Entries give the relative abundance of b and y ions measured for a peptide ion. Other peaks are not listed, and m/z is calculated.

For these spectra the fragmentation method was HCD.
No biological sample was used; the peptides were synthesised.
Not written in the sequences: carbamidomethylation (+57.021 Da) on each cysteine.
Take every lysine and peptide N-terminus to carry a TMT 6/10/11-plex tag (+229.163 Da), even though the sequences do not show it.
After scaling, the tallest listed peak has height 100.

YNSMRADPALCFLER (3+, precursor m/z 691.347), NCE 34
175.119 20 y1
304.162 1 y2
393.234 4 b1
417.246 1 y3
441.229 10 b5 2+
476.747 3 b6 2+
503.263 2 y8 2+
507.276 5 b2
534.261 100 b7 2+
564.314 3 y4
582.787 2 b8 2+
594.308 10 b3
618.306 7 b9 2+
674.346 2 y11 2+
674.848 8 b10 2+
724.345 7 y5
725.349 7 b4
754.863 9 b11 2+
828.397 5 b12 2+
837.429 7 y6
840.403 3 y14 2+
884.939 2 b13 2+
908.466 5 y7
949.461 3 b14 2+
1005.519 75 y8
1067.514 2 b7
1120.546 2 y9
1191.583 3 y10

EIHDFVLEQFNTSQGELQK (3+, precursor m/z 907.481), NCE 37
305.182 8 b3 2+
359.213 12 b1
362.695 100 b4 2+
376.276 48 y1
436.229 95 b5 2+
485.763 72 b6 2+
504.334 37 y2
542.305 18 b7 2+
606.827 32 b8 2+
609.356 14 b3
617.418 30 y3
670.856 18 b9 2+
724.383 43 b4
744.390 4 b10 2+
746.461 11 y4
801.412 2 b11 2+
803.482 43 y5
871.451 29 b5
875.962 4 y13 2+
931.541 10 y6
970.520 28 b6
1018.573 17 y7
1083.604 14 b7
1119.621 8 y8
1212.646 9 b8
1233.664 7 y9
1340.705 4 b9
1380.732 3 y10

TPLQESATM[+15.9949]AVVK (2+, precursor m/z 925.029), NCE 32
331.218 35 b1
376.276 23 y1
475.344 15 y2
541.355 6 b3
574.413 7 y3
645.450 7 y4
669.413 7 b4
759.924 4 y12 2+
798.456 8 b5
885.488 5 b6
893.533 100 y6
956.525 4 b7
964.570 2 y7
1051.602 3 y8
1057.573 3 b8
1180.645 2 y9
1204.608 1 b9
1275.645 2 b10
1308.703 1 y10
1374.714 2 b11
1473.782 2 b12
1518.840 5 y12

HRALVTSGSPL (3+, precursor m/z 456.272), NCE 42
132.102 7 y1
229.155 100 y2
262.169 6 b2 2+
297.687 7 b3 2+
354.229 17 b4 2+
367.229 7 b1
403.764 15 b5 2+
454.287 21 b6 2+
497.803 32 b7 2+
523.330 3 b2
526.314 39 b8 2+
569.830 5 b9 2+
594.367 3 b3
660.356 24 y7
707.451 5 b4
806.520 4 b5
1051.621 4 b8

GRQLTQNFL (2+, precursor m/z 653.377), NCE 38
132.102 6 y1
279.170 16 y2
287.192 1 b1
342.721 4 b4 2+
393.245 9 b5 2+
457.274 31 b6 2+
514.296 100 b7 2+
571.351 2 b3
587.830 25 b8 2+
684.435 3 b4
785.483 5 b5
913.542 7 b6
1027.585 12 b7
1174.653 1 b8

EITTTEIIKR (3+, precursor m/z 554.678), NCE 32
175.119 48 y1
359.213 29 b1
379.776 93 y4 2+
444.297 6 y5 2+
472.297 15 b2
494.821 5 y6 2+
532.377 5 y2
545.345 13 y7 2+
573.345 15 b3
595.869 32 y8 2+
645.461 11 y3
652.411 57 y9 2+
674.392 20 b4
744.458 99 b9 2+
775.440 24 b5
904.482 100 b6
988.635 7 y6
1017.567 25 b7
1089.683 6 y7
1130.651 7 b8
1190.731 8 y8
1303.815 4 y9

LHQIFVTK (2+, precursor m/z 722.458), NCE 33
343.254 72 b1
376.276 58 y1
477.323 52 y2
480.313 54 b2
551.335 42 y7 2+
576.392 27 y3
608.372 69 b3
721.456 51 b4
723.460 100 y4
836.544 56 y5
868.524 22 b5
964.603 43 y6
967.593 19 b6
1101.662 41 y7

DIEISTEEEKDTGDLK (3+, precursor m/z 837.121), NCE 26
345.197 14 b1
376.276 10 y1
458.281 9 b2
489.360 58 y2
587.324 16 b3
617.874 23 y7 2+
661.408 6 y4
682.395 19 y8 2+
700.408 9 b4
746.917 17 y9 2+
762.456 27 y5
787.440 4 b5
811.438 5 y10 2+
816.940 11 b10 2+
861.962 6 y11 2+
874.454 62 b11 2+
877.483 6 y6
905.478 17 y12 2+
924.978 8 b12 2+
953.488 3 b13 2+
962.020 19 y13 2+
1011.002 100 b14 2+
1026.541 14 y14 2+
1067.544 7 b15 2+
1083.083 14 y15 2+
1275.615 6 b9

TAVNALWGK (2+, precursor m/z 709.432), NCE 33
331.218 45 b1
376.276 34 y1
402.255 63 b2
433.297 85 y2
501.323 61 b3
615.366 49 b4
619.377 100 y3
686.403 80 b5
732.461 47 y4
799.488 90 b6
803.498 33 y5
917.541 72 y6
985.567 38 b7
1016.609 34 y7
1042.588 15 b8
1087.646 35 y8

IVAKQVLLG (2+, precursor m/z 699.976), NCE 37
189.123 2 y2
343.254 28 b1
435.812 15 b4 2+
442.323 18 b2
499.842 77 b5 2+
513.360 11 b3
549.376 100 b6 2+
605.918 97 b7 2+
662.460 37 b8 2+
870.618 3 b4
886.592 8 y6
957.629 14 y7
998.676 4 b5
1056.698 26 y8
1097.745 2 b6
1210.829 1 b7

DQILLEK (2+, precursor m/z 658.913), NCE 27
345.197 92 b1
376.276 100 y1
473.256 52 b2
505.318 52 y2
586.340 73 b3
618.402 57 y3
699.424 60 b4
731.486 69 y4
812.508 29 b5
844.570 20 y5
941.551 36 b6
972.629 31 y6